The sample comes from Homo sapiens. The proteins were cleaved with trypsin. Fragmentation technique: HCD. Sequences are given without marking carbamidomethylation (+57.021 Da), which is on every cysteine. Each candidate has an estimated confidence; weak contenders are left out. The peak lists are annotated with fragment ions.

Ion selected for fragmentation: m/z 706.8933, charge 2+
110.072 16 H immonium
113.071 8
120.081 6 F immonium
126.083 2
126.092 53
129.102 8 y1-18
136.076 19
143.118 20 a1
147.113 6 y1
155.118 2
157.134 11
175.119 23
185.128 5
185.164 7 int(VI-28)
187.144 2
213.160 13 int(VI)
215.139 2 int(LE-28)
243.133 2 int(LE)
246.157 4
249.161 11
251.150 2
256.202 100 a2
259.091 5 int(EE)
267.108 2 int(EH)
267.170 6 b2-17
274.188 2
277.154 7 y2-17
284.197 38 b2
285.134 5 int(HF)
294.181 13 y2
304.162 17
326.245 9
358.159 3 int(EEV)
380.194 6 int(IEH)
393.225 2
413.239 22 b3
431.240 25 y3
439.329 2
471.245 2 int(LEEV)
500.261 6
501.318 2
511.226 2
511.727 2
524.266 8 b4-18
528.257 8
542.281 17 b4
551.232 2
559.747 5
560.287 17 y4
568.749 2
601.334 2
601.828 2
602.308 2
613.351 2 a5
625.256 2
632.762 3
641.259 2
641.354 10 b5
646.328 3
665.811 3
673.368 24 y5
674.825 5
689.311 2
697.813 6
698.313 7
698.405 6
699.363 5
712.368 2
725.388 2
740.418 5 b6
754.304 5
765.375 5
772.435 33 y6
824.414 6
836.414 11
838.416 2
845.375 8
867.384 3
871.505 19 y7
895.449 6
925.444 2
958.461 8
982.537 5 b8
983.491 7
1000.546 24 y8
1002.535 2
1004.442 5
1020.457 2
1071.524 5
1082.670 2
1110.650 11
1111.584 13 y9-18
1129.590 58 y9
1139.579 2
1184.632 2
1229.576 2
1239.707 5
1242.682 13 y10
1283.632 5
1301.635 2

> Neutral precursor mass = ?
By the relation M = (m/z − 1.00728) × 2, M is 1411.772 Da.

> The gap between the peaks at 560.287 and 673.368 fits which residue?
gap=113.081; residue=leucine or isoleucine (L/I); residue mass=113.084

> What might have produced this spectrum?
[Acetyl]-KLEEVVIEHFK
Probability correct: 90%
Alternatives: K[Acetyl]LEEVVIEHFK (prob. 5%)
Same sequence; the site is what is uncertain.